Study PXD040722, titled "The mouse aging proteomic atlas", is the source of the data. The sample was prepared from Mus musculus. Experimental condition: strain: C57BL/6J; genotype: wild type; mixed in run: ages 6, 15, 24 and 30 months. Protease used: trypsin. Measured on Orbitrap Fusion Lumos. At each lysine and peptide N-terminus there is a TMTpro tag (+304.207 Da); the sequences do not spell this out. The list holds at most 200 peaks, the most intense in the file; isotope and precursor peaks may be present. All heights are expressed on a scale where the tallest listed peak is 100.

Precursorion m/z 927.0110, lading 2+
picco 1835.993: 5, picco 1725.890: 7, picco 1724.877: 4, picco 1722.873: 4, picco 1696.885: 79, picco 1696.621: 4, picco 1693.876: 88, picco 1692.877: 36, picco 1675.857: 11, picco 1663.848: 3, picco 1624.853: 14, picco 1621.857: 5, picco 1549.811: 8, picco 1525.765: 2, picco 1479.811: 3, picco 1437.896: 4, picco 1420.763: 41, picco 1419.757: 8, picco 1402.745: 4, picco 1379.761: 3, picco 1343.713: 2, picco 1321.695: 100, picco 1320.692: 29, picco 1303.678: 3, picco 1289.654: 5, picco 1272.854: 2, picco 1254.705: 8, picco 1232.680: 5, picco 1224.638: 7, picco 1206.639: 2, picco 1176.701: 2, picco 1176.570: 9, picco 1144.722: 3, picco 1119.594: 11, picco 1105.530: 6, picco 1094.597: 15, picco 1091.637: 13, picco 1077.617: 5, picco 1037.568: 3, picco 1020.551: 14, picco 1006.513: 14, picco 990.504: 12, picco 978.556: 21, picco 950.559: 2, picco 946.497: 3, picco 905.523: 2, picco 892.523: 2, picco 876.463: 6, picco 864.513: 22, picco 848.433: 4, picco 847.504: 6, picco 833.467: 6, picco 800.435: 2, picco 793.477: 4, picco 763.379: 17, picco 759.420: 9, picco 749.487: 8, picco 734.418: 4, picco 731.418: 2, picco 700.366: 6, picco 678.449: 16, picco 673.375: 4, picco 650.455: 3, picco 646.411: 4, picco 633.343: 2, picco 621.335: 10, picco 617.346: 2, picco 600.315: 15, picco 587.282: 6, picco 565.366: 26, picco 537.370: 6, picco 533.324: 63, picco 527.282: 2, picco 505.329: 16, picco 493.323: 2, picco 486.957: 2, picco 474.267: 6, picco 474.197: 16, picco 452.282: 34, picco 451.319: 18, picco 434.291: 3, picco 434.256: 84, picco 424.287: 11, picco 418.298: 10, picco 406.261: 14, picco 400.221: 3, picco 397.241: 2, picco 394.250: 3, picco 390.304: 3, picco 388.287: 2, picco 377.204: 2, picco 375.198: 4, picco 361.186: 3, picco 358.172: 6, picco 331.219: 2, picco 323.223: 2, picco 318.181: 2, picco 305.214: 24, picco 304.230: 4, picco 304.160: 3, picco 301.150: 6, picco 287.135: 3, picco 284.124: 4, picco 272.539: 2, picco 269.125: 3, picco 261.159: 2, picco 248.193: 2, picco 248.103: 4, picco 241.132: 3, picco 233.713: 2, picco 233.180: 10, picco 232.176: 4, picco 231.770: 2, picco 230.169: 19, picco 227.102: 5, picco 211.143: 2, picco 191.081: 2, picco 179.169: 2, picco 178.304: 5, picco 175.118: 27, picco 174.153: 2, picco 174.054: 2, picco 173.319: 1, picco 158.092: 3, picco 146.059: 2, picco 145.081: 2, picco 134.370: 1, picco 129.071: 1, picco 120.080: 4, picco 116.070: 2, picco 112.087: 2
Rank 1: EVPEGW[+3.9949]LIFVAER, 0.90
Formula: C80[13C]7H134N18[15N]2O24 | Error: +1.0 ppm | Intensity explained: 33% | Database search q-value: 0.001 | Species: Mus musculus | Neutral mass: 1852.007 Da
Annotation: {"434.256": "b1", "533.324": "b2", "1320.692": "y11", "175.118": "y1", "305.214": "whole tag", "505.329": "a2", "474.197": "internal PEGW[+3.9949]", "1094.597": "y9", "406.261": "a1", "1006.513": "b6", "1020.551": "y8-17", "1119.594": "b7", "621.335": "y5", "759.420": "b4", "1419.757": "y12", "700.366": "internal PEGW[+3.9949]LI", "587.282": "internal PEGW[+3.9949]L", "474.267": "y4", "358.172": "y3-17", "847.504": "y7", "1232.680": "b8", "1402.745": "y12-17", "375.198": "y3", "734.418": "y6", "120.080": "immonium F", "284.124": "internal PEG", "361.186": "internal GW[+3.9949]L", "158.092": "y1-17", "1037.568": "y8", "287.135": "y2-17", "1303.678": "y11-17", "1379.761": "b9", "304.160": "y2", "318.181": "internal FVA", "112.087": "immonium R-17"}